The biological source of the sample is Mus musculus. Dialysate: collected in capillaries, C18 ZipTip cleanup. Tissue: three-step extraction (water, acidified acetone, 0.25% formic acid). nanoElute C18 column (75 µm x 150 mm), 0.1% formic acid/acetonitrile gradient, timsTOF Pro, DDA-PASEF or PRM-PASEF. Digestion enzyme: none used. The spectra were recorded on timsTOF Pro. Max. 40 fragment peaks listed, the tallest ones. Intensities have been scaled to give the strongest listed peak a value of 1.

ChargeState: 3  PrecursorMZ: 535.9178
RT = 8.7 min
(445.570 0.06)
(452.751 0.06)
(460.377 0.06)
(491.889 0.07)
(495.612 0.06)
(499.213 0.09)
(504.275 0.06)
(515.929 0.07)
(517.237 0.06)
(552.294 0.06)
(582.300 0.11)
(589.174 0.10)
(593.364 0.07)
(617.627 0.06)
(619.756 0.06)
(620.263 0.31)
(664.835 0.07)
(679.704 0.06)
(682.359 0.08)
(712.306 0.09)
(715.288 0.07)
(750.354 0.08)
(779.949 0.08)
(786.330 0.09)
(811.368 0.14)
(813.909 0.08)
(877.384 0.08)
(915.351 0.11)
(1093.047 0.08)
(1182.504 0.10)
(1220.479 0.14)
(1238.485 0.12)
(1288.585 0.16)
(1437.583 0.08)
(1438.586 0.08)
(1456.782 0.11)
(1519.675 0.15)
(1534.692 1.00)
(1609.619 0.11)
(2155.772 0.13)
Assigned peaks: [(499.213, "y(4)"), (715.288, "y(6) +SE"), (786.330, "y(7) +A"), (915.351, "y(8) +E"), (619.756, "y(11)++ +PPE"), (1534.692, "y(14) +PAK")]
Best candidate: APAKPPEEASEHDDL
Chance of being right: 0.90
Chemical formula: C68H104N18O27; Monoisotopic mass: 1604.7318 Da; Mass error: -0.2 ppm; Matched intensity: 31%; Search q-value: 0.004; Protein match: Selenoprotein M (Selenom, Q8VHC3); Position in protein: 131-145; Species: Mus musculus; Stretches of unproven order: P2-K4, P5-E7, S10-E11, H12-L15